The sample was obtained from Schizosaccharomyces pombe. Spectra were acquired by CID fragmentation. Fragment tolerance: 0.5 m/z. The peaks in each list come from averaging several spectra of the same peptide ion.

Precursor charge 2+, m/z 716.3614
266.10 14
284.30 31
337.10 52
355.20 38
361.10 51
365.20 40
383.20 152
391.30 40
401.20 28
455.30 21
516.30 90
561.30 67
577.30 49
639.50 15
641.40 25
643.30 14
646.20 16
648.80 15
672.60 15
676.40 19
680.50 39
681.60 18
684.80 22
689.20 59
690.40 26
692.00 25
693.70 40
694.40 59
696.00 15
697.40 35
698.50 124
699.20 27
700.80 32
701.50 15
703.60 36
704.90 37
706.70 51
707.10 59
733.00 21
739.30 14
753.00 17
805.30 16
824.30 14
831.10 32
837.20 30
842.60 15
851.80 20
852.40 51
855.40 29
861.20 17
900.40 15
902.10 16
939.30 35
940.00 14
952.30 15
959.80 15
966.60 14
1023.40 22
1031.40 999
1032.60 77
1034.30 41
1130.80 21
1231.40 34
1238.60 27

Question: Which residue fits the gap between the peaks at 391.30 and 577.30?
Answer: The spacing of 186.00 matches tryptophan (W), whose residue mass is 186.08.

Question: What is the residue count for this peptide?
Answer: Peptide length = 12 residues.

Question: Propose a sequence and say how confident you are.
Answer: EATVPELDWPFK
Conf.: 99%

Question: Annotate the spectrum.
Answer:
1031.40,y8
383.20,b4-H2O
516.30,y8 2+
1032.60,y8 isotope
577.30,y4
391.30,y3
837.20,b8-H2O
855.40,b8
401.20,b4
1023.40,b9-H2O

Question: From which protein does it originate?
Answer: tRNA-specific adenosine deaminase subunit tad3 (tad3, Q9P7N4), residues 13 to 24.

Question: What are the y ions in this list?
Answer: y3, y4 and y8.

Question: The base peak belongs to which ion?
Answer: That's y8 at m/z 1031.40, in other words the last 8 residues (PELDWPFK), charge 1+.

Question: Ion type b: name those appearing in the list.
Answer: b4 and b8.